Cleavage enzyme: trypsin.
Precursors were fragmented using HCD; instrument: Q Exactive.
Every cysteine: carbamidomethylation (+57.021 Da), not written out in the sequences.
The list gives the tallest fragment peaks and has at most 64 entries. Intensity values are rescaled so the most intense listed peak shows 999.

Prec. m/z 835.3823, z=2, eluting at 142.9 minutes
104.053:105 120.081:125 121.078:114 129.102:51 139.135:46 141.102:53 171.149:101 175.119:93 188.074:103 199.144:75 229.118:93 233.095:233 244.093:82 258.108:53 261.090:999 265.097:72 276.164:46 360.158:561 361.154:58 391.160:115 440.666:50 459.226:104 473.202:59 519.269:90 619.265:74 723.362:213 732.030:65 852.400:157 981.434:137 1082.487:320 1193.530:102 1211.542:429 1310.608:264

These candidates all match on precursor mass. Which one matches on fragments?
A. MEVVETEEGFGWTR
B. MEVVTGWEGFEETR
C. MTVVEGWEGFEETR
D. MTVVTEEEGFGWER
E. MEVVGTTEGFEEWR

The answer is MEVVETEEGFGWTR, option A.

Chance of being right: 0.99
Assignments: Imm-M = 104.05, Imm-F = 120.08, internal-VV-CO = 171.15, y1 = 175.12, internal-VV = 199.14, internal-EV = 229.12, a2 = 233.10, b2 = 261.09, y2 = 276.16, b3 = 360.16, internal-EGFG = 391.16, b4 = 459.23, y4 = 519.27, y6 = 723.36, y7 = 852.40, y8 = 981.43, y9 = 1082.49, y10-H2O = 1193.53, y10 = 1211.54, y11 = 1310.61